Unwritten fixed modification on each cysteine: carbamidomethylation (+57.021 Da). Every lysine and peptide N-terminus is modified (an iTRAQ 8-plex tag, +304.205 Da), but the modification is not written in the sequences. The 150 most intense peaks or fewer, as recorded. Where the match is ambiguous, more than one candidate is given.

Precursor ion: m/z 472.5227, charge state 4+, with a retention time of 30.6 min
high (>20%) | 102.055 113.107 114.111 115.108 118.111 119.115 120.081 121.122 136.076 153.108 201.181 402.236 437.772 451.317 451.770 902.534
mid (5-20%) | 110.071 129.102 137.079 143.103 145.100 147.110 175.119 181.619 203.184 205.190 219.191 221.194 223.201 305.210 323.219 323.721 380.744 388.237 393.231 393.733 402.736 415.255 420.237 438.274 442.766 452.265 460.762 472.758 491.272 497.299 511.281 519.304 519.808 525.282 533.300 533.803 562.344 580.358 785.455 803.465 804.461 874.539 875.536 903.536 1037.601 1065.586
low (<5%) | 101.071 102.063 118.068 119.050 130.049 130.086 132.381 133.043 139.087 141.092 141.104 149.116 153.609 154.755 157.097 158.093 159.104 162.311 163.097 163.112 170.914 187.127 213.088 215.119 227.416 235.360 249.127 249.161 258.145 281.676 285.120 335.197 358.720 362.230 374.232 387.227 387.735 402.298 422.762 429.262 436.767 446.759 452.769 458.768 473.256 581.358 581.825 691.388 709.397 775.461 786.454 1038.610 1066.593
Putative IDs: {"RAPSSVYLEEK": 0.99}
Molecular formula: C70[13C]14H139N21[15N]2O25 | Monoisotopic mass: 1886.0723 Da | Intensity explained: 60% | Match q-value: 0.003 | Measured neutral mass: 1886.062 Da | Stretches of unproven order: R1-S4
Interpreted peaks: 136.076 is Imm-Y | 115.108 is reporter ion | 113.107 is reporter ion | 451.770 is b6(2+) | 121.122 is reporter ion | 114.111 is reporter ion | 102.055 is Imm-E | 118.111 is reporter ion | 119.115 is reporter ion | 402.236 is b5(2+) | 451.317 is y1 | 902.534 is b6 | 533.300 is b7(2+) | 874.539 is a6 | 803.465 is b5 | 580.358 is y2 | 785.455 is b5-H2O | 402.736 is b5(2+) 13C | 393.231 is b5-H2O(2+) | 875.536 is a6 13C | 533.803 is b7(2+) 13C | 903.536 is b6 13C | 442.766 is b6-H2O(2+) | 305.210 is cleaved tag | 137.079 is Imm-Y 13C | 562.344 is y2-H2O | 1037.601 is a7 | 1065.586 is b7 | 393.733 is b5-H2O(2+) 13C | 1066.593 is b7 13C | 709.397 is y3 | 786.454 is b5-H2O 13C | 1038.610 is a7 13C | 691.388 is y3-H2O | 281.676 is y2-H2O(2+) | 358.720 is b4(2+) | 581.358 is y2 13C

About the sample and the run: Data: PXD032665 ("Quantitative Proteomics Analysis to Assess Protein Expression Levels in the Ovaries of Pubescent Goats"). Organism: Capra hircus. Sample conditions: strain: Anhui white goat; material: ovary; itraq mix: prepubertal and pubertal ovaries. The peptides come from proteins digested with trypsin. Recorded on Q Exactive HF.